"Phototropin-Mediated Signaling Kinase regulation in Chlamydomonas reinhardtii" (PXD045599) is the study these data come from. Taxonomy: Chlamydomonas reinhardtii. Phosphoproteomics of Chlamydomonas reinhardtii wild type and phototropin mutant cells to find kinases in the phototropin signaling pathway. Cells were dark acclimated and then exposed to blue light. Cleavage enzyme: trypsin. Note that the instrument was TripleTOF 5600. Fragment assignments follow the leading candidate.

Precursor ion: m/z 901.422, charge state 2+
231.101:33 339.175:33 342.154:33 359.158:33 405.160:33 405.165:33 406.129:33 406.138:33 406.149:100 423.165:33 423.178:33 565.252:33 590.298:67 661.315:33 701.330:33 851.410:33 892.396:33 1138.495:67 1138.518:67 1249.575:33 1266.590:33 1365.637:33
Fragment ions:
590.298: y7
661.315: y8 +A
1138.518: y13
1266.590: y14 +Q
423.165: b3 +QFM(ox)
405.160: b3-H2O
406.138: b3-NH3
892.396: precursor-H2O++
Leading candidate: QFM(ox)IQGGDFTAGNGTGGK
Confidence: 0.90
Elemental formula: C76H116N22O27S; Calculated monoisotopic mass: 1800.8101 Da; Protein: Peptidyl-prolyl cis-trans isomerase (CHLRE_12g495951v5, A8JDL5); Residues: 94-111; Species: Chlamydomonas reinhardtii; Neutral mass: 1800.829 Da; Order not shown by the fragments: Q1-M3, G6-T10, G12-K18